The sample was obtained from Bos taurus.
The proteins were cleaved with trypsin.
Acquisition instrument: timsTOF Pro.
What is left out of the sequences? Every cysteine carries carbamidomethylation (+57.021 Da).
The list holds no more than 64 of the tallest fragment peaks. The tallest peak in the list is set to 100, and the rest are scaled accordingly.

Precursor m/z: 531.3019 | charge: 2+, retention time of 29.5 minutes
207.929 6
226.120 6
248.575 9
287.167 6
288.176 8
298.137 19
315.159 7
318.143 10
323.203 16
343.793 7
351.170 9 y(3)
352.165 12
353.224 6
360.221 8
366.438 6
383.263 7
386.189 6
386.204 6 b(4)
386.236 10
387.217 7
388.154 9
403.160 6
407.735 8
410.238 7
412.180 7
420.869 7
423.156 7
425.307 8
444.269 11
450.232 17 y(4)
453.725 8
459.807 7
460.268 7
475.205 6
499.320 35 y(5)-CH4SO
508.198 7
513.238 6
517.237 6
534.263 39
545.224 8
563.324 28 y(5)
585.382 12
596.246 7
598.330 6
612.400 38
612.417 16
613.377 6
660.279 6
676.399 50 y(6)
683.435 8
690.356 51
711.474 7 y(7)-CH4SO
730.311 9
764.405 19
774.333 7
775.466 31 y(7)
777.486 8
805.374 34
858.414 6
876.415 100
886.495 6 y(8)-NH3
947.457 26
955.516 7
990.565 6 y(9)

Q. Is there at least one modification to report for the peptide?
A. Yes. To be listed: oxidation on M9.

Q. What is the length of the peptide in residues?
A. The peptide is 10 residues long.

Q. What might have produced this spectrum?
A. ASQVLLVGM[Oxidation]K
Certainty: confident

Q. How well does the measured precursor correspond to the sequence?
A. The deviation from the calculated m/z of 531.3048 is -5.5 ppm.